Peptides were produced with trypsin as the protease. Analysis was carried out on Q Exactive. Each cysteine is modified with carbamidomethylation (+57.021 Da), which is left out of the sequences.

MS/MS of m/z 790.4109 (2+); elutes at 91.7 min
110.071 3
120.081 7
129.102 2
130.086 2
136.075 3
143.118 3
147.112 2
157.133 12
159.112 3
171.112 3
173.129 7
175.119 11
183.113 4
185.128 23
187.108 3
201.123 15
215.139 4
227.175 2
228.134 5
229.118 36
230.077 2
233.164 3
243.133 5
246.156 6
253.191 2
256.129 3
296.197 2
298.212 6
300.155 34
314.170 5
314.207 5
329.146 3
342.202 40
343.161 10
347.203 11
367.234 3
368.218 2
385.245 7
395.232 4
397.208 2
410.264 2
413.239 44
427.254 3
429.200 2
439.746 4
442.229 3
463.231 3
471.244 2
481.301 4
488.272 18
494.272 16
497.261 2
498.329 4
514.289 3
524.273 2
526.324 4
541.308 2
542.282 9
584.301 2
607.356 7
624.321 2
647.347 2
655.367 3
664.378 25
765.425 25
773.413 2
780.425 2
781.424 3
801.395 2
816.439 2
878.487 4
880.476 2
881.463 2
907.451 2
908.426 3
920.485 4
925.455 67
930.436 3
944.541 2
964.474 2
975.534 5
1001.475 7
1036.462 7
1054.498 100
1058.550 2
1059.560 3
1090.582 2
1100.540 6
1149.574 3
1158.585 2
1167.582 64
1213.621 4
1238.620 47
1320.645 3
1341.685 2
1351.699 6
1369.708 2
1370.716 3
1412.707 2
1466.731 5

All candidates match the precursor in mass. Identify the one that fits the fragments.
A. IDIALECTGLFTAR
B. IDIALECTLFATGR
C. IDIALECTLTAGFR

Best fit: A
Matched b and y ions per candidate: 20 for A, 16 for B and 16 for C.

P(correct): 99%
Marked peaks: 120.081: F immonium; 143.118: internal GL-CO; 157.133: internal IA-CO; 171.112: internal GL; 175.119: y1; 185.128: internal IA; 201.123: a2; 215.139: internal LE-CO; 229.118: b2; 243.133: internal LE; 246.156: y2; 298.212: internal IAL; 300.155: internal DIA; 314.170: internal ALE; 314.207: a3; 342.202: b3; 347.203: y3; 385.245: a4; 395.232: b4-H2O; 413.239: b4; 427.254: internal IALE; 463.231: y8 2+; 494.272: y4; 498.329: a5; 526.324: b5; 584.301: y10 2+; 607.356: y5; 647.347: y6-NH3; 655.367: b6; 664.378: y6; 765.425: y7; 907.451: y8-H2O; 908.426: y8-NH3; 925.455: y8; 1054.498: y9; 1149.574: y10-H2O; 1167.582: y10; 1238.620: y11; 1351.699: y12; 1466.731: y13